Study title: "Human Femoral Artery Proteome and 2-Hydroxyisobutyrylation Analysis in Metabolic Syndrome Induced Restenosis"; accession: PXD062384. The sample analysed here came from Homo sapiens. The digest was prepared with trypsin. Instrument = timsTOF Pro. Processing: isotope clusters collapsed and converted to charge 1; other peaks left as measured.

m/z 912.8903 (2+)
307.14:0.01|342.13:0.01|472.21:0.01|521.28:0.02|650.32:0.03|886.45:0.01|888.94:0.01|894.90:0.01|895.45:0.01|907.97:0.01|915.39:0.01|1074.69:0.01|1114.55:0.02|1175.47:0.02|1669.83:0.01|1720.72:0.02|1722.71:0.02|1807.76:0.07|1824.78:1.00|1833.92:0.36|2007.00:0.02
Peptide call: NKNDDDNDIMETLC(+57.02)K, 90%
Calculated mass: 1823.7666 Da
Share of listed intensity explained: 64%
Protein match: Secreted frizzled-related protein 2 (SFRP2, Q96HF1)
Position in protein: 177-191
Taxon: Homo sapiens
Residues the ladder does not order: N1-D4, D5-M10, T12-L13, C14-K15
Ions assigned: 307.14 (y2); 472.21 (b4); 521.28 (y4); 650.32 (y5); 1175.47 (b10); 1824.78 (p)